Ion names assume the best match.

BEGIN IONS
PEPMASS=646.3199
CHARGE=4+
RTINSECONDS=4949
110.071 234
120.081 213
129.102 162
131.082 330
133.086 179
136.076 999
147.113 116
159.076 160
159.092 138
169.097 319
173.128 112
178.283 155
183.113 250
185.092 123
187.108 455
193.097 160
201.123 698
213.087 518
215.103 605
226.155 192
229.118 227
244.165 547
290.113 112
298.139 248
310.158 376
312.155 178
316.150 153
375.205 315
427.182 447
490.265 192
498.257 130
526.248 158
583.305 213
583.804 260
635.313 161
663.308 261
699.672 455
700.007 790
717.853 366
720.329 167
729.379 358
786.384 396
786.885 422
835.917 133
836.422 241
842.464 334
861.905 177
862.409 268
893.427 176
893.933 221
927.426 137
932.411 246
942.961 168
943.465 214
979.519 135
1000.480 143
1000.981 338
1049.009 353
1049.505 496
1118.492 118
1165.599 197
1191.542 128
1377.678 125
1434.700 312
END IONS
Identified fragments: 147.113 = y1 +K, 244.165 = y2 +P, 375.205 = y3 +M, 729.379 = y4 +K[+226.0776], 842.464 = y5 +L, 979.519 = y6 +H, 490.265 = y6^2, 1165.599 = y7 +W, 1377.678 = y9 +PD, 1434.700 = y10 +G, 717.853 = y10^2, 786.384 = y11^2 +H, 835.917 = y12^2 +V, 893.427 = y13^2 +D, 942.961 = y14^2 +V, 1000.480 = y15^2 +D, 1049.009 = y16^2 +P, 699.672 = y16^3, 215.103 = b2 +VD, 583.305 = b6, 129.102 = y1-H2O, 226.155 = y2-H2O, 187.108 = a2, 298.139 = int DIS-H2O, 312.155 = int PDV, 316.150 = int DIS, 427.182 = int PDVD, 526.248 = int PDVDV, 663.308 = int PDVDVH, 110.071 = imm. H, 159.092 = imm. W, 700.007 = y16^3 M+1, 786.885 = y11^2 M+1, 836.422 = y12^2 M+1, 893.933 = y13^2 M+1, 943.465 = y14^2 M+1, 1000.981 = y15^2 M+1, 1049.505 = y16^2 M+1
Best candidate: VDISAPDVDVHGPDWHLK[+226.0776]MPK, probable, 90%
PTMs: biotinylation on K18 | Elemental formula: C116H176N30O33S2 | Calculated mass: 2581.2457 Da | Precursor error: +1.8 ppm | Share of listed intensity explained: 62% | Cleavages seen: 16 of 20 | Taxon: Mus musculus | Order taken from the database: V1-D2, I3-A5, P13-D14

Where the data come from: The sample originates from Mus musculus. Digestion protease: trypsin. The peptide ions were fragmented by HCD; the mass spectrometer was LTQ Orbitrap.